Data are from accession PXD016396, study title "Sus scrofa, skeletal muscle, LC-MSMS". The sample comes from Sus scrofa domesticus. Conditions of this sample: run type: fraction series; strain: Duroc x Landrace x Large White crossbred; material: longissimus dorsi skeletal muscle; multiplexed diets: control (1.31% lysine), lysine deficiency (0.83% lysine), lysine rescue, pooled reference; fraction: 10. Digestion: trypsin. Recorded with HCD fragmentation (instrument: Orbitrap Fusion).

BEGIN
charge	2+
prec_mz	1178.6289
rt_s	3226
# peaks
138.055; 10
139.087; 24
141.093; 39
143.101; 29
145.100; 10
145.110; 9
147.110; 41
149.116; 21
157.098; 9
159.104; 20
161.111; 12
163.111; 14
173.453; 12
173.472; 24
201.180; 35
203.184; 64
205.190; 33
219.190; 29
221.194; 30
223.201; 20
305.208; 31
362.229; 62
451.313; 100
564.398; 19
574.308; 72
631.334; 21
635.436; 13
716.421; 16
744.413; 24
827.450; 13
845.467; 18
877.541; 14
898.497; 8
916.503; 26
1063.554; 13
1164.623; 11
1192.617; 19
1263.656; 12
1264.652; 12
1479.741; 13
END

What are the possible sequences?
(+304.21)-GPDGLTAFEATDNQAIK(+304.21)
Assignment confidence: very high

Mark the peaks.
362.229: b1
451.313: y1
564.398: y2
574.308: b3
631.334: b4
635.436: y3
716.421: a5
744.413: b5
827.450: b6-H2O
845.467: b6
877.541: y5
898.497: b7-H2O
916.503: b7
1063.554: b8
1164.623: a9
1192.617: b9
1263.656: b10
1264.652: b10 13C
1479.741: b12

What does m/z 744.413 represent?
What appears at m/z 744.413 is b5, namely the first 5 residues (GPDGL), charge 1+.

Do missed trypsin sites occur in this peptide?
No site was missed.

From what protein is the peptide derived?
Myotrophin (MTPN, A0A4X1VQE1), residues 245 to 261 (other genes whose proteins hold it: 2).